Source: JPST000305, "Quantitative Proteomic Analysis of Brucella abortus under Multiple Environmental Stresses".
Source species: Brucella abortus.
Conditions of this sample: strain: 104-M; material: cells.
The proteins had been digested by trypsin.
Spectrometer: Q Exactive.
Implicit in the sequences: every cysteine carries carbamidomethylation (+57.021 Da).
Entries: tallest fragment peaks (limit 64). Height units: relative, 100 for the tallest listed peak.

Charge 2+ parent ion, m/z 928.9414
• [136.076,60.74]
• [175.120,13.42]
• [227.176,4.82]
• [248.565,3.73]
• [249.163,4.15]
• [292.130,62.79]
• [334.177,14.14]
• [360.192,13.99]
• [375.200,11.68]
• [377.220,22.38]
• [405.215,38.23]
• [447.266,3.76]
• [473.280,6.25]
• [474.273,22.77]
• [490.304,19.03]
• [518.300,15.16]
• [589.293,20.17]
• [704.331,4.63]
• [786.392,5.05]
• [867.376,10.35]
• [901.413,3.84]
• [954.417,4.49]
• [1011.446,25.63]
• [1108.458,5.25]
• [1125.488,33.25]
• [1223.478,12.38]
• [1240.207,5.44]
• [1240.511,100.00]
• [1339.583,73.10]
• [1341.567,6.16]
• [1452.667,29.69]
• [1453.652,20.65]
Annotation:
y(1)+ +R 175.120
y(3)+ +AE 375.200
y(4)+ +V 474.273
y(5)+ +D 589.293
y(6)+ +D 704.331
y(8)+ +SY 954.417
y(9)+ +G 1011.446
y(10)+ +N 1125.488
y(11)+ +D 1240.511
y(12)+ +V 1339.583
y(13)+ +L 1452.667
b(3)+ +AGY 292.130
b(4)+ +L 405.215
b(5)+ +L 518.300
y(10)-NH3+ 1108.458
y(11)-NH3+ 1223.478
a(4)+ 377.220
a(5)+ 490.304
int. LL 227.176
int. GYL 334.177
int. GYLL 447.266
immonium Y 136.076
Top candidate: AGYLLVDNGSYDDVAER (very strong)
Formula: C80H121N21O30
Calculated mass: 1855.8588 Da
Precursor mass error: +5.1 ppm
Share of listed intensity explained: 88%
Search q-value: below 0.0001
Stretches of unproven order: A1-Y3, S10-Y11, A15-E16